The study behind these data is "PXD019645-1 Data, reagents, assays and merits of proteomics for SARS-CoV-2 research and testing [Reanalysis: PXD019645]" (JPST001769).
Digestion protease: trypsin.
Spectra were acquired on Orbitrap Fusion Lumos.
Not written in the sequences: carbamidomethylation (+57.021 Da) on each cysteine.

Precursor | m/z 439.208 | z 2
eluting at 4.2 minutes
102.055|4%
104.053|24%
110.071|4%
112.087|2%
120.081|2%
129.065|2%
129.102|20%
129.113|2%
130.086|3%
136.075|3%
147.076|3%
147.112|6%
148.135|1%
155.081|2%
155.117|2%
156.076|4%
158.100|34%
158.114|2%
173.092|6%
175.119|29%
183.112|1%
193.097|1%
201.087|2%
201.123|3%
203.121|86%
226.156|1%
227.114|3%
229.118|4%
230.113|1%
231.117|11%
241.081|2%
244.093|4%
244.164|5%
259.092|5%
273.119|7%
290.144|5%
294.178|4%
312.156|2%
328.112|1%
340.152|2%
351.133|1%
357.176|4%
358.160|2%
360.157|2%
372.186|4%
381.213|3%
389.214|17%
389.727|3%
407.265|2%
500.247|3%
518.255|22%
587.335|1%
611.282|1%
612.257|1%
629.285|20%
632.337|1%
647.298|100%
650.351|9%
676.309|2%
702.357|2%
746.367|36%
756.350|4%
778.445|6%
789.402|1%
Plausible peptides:
- MVEEVDR - almost certain, 99%
Explained intensity: 71%
Bonds covered: 6 of 6
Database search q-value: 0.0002
Neutral mass: 876.401 Da
Assignments: 647.298 y5; 203.121 a2; 746.367 y6; 175.119 y1; 104.053 imm(M); 518.255 y4; 629.285 y5-H2O; 389.214 y3; 231.117 b2; 273.119 y2-NH3; 290.144 y2; 259.092 int(EE); 372.186 y3-NH3; 102.055 imm(E); 229.118 int(VE); 201.123 int(VE-CO); 500.247 y4-H2O; 358.160 int(VEE); 112.087 imm(R-NH3); 241.081 int(EE-H2O); 360.157 b3; 340.152 int(VEE-H2O); 129.113 imm(R)